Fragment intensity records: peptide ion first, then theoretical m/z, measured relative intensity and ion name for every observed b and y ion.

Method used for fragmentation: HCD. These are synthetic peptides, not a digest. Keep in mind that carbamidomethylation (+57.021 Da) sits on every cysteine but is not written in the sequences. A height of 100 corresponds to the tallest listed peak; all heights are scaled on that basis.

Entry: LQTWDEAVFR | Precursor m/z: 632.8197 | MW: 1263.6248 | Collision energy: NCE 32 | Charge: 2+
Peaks
> 175.12 8 y1
> 242.15 43 b2
> 322.19 11 y2
> 343.20 10 b3
> 421.26 7 y3
> 492.29 16 y4
> 621.34 28 y5
> 736.36 39 y6
> 922.44 35 y7
> 1023.49 100 y8
> 1151.55 2 y9
//

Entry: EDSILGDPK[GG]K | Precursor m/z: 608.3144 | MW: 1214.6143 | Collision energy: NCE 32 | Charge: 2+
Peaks
> 147.11 4 y1
> 245.08 9 b2
> 332.11 17 b3
> 389.25 7 y2
> 445.19 6 b4
> 486.30 100 y3
> 558.28 1 b5
> 601.33 5 y4
> 658.35 30 y5
> 771.44 38 y6
> 884.52 5 y7
> 971.55 4 y8
//

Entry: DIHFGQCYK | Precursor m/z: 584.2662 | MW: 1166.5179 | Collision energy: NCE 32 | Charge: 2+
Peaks
> 147.11 8 y1
> 229.12 1 b2
> 310.18 7 y2
> 349.67 1 b6²⁺
> 366.18 36 b3
> 470.21 100 y3
> 513.25 5 b4
> 526.75 9 y8²⁺
> 570.27 2 b5
> 598.27 2 y4
> 655.29 32 y5
> 698.33 4 b6
> 802.36 51 y6
> 858.36 5 b7
> 939.41 13 y7
> 1021.42 2 b8
//

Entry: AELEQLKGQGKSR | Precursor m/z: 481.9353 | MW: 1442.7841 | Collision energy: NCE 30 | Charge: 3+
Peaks
> 175.12 7 y1
> 201.09 45 b2
> 224.14 1 y4²⁺
> 262.15 4 y2
> 314.17 5 b3
> 316.68 4 y6²⁺
> 380.72 11 y7²⁺
> 390.25 1 y3
> 437.27 14 y8²⁺
> 443.21 2 b4
> 447.27 10 y4
> 501.30 27 y9²⁺
> 565.82 56 y10²⁺
> 575.33 5 y5
> 622.36 100 y11²⁺
> 632.35 29 y6
> 684.36 2 b6
> 686.88 18 y12²⁺
> 760.44 13 y7
> 873.53 6 y8
> 1001.59 2 y9
//

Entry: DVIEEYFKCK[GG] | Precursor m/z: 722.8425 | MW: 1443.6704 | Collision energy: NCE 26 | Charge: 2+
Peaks
> 215.10 61 b2
> 261.16 18 y1
> 328.19 40 b3
> 421.19 31 y2
> 430.21 3 y5²⁺
> 457.23 28 b4
> 494.73 2 y6²⁺
> 549.28 39 y3
> 559.25 10 y7²⁺
> 586.27 21 b5
> 615.79 62 y8²⁺
> 665.33 3 y9²⁺
> 696.35 56 y4
> 749.34 18 b6
> 859.41 71 y5
> 896.40 8 b7
> 988.46 71 y6
> 1117.50 100 y7
> 1184.53 13 b9
> 1230.58 21 y8
//

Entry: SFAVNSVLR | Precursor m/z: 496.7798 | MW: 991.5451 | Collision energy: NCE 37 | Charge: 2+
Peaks
> 175.12 24 y1
> 235.11 84 b2
> 288.20 8 y2
> 306.14 33 b3
> 387.27 6 y3
> 474.30 19 y4
> 588.35 69 y5
> 687.41 50 y6
> 758.45 100 y7
//

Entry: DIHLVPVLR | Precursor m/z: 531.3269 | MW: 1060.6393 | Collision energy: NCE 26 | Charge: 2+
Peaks
> 175.12 3 y1
> 366.18 33 b3
> 417.27 100 y7²⁺
> 473.81 17 y8²⁺
> 479.26 17 b4
> 484.32 27 y4
> 578.33 10 b5
> 583.39 21 y5
> 696.48 20 y6
> 833.54 3 y7
//

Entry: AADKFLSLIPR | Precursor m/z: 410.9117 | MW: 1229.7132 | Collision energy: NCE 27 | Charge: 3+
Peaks
> 136.59 4 y2²⁺
> 143.08 15 b2
> 175.12 19 y1
> 193.13 2 y3²⁺
> 249.67 1 y4²⁺
> 258.11 2 b3
> 272.17 100 y2
> 385.26 53 y3
> 386.20 7 b4
> 487.31 5 y8²⁺
> 498.34 39 y4
> 533.27 17 b5
> 544.83 10 y9²⁺
> 580.35 12 y10²⁺
> 585.37 60 y5
> 646.36 11 b6
> 698.46 23 y6
> 733.39 18 b7
> 845.52 24 y7
//

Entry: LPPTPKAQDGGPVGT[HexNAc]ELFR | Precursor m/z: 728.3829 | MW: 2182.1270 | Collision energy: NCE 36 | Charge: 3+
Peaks
> 175.12 32 y1
> 211.14 100 b2
> 308.20 8 b3
> 322.19 15 y2
> 409.24 22 b4
> 435.27 23 y3
> 564.31 14 y4
> 634.39 2 b6
> 868.44 5 y5
> 887.95 8 y15²⁺
> 925.46 53 y6
> 931.48 2 b17²⁺
> 948.51 12 b9
> 1024.53 3 y7
> 1035.53 7 y18²⁺
> 1062.56 9 b11
> 1121.58 12 y8
> 1178.61 3 y9
> 1235.63 22 y10
> 1350.65 9 y11
> 1478.71 2 y12
> 1549.75 8 y13
//

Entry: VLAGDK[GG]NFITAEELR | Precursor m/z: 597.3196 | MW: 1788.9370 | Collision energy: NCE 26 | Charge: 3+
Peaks
> 175.12 2 y1
> 213.16 31 b2
> 284.20 5 b3
> 288.20 5 y2
> 359.69 6 y6²⁺
> 416.23 1 y7²⁺
> 417.25 6 y3
> 456.25 2 b5
> 480.25 5 b8²⁺
> 536.79 2 b9²⁺
> 546.29 15 y4
> 587.32 3 b10²⁺
> 617.33 26 y5
> 667.86 4 y10²⁺
> 698.38 1 b6
> 718.37 100 y6
> 725.37 3 y11²⁺
> 753.88 11 y12²⁺
> 789.40 74 y13²⁺
> 812.43 3 b7
> 831.46 20 y7
> 845.94 12 y14²⁺
> 959.49 19 b8
> 978.53 6 y8
> 1072.58 3 b9
> 1092.57 6 y9
//

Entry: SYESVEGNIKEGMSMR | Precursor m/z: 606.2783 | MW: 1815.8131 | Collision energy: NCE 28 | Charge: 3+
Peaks
> 175.12 2 y1
> 251.10 34 b2
> 380.15 6 b3
> 393.19 2 y3
> 467.18 2 b4
> 476.24 2 y8²⁺
> 561.77 18 y10²⁺
> 581.25 9 y5
> 626.29 27 y11²⁺
> 675.83 19 y12²⁺
> 710.30 13 y6
> 719.34 69 y13²⁺
> 783.87 100 y14²⁺
> 838.39 17 y7
> 951.48 3 y8
> 1065.52 2 y9
> 1122.54 7 y10
> 1251.58 2 y11
//

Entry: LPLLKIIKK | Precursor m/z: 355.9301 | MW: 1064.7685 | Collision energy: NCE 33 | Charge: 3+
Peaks
> 147.11 82 y1
> 211.14 100 b2
> 275.21 61 y2
> 315.24 11 y5²⁺
> 324.23 40 b3
> 371.78 14 y6²⁺
> 388.29 51 y3
> 428.32 19 y7²⁺
> 476.85 20 y8²⁺
> 501.38 48 y4
> 565.41 29 b5
> 629.47 49 y5
> 678.49 13 b6
> 742.55 60 y6
> 855.64 22 y7
//

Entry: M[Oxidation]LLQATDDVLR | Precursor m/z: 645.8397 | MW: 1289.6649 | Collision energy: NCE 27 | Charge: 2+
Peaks
> 175.12 8 y1
> 261.13 100 b2
> 288.20 5 y2
> 374.21 92 b3
> 387.27 9 y3
> 459.24 3 y8²⁺
> 502.27 15 b4
> 515.78 7 y9²⁺
> 573.31 8 b5
> 617.33 12 y5
> 674.35 1 b6
> 718.37 43 y6
> 789.41 80 y7
> 917.47 96 y8
> 1030.55 69 y9
> 1143.64 5 y10
//